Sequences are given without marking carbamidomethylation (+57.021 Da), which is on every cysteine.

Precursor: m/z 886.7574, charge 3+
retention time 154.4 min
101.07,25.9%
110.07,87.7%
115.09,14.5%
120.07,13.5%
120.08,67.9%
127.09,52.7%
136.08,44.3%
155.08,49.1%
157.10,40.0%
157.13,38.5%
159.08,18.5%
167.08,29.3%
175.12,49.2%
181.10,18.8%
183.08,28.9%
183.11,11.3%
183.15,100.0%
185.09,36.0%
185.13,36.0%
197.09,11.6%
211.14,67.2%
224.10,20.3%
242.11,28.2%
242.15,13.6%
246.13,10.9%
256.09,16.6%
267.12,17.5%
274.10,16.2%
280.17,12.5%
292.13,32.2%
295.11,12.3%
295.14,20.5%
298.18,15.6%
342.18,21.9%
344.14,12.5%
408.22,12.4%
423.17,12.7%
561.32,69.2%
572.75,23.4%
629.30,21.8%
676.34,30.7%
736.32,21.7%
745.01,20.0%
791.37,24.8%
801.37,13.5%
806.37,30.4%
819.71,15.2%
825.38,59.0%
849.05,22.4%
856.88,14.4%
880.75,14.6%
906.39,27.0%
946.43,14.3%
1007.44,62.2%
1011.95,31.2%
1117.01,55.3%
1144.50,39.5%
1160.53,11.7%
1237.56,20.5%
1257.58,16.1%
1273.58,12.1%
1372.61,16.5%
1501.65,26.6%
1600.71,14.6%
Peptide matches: {"IAGPSPIMYQVEDIHTN(deam)DDLCIR": "99%"}
Modifications: deamidation on N17 | Molecular formula: C114H180N30O39S2 | Theoretical neutral mass: 2657.2465 Da | Intensity explained: 80%
What each peak is:
101.07 → immonium Q
110.07 → immonium H
127.09 → internal GP-CO
136.08 → immonium Y
155.08 → internal GP
157.10 → internal PS-CO
157.13 → a2
167.08 → internal PS-H2O
175.12 → y1
183.15 → internal PI-CO
185.09 → internal PS
185.13 → b2
211.14 → internal PI
224.10 → internal GPS-H2O
242.11 → internal GPS
242.15 → b3
267.12 → internal MY-CO
280.17 → internal SPI-H2O
292.13 → internal YQ
295.11 → internal MY
298.18 → internal SPI
342.18 → internal PIM
344.14 → internal VED
408.22 → b5-H2O
423.17 → internal MYQ
561.32 → y4
572.75 → y9 2+
629.30 → y10 2+
676.34 → y5
791.37 → y6
806.37 → y20 3+
825.38 → y21 3+
880.75 → parent-H2O 3+
906.39 → y7
946.43 → y15 2+
1007.44 → y8
1011.95 → y16 2+
1117.01 → y18 2+
1144.50 → y9
1160.53 → y19 2+
1237.56 → y21 2+
1257.58 → y10
1372.61 → y11
1501.65 → y12
1600.71 → y13

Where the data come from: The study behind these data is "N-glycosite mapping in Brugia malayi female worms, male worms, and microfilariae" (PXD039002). Species sampled: Brugia malayi. The sample: material: whole worms; time: adult male; treatment: PNGase F deglycosylation in 18O water; extract: total tryptic peptides (no enrichment). Digestion enzyme: trypsin. The mass spectrometer was Q Exactive.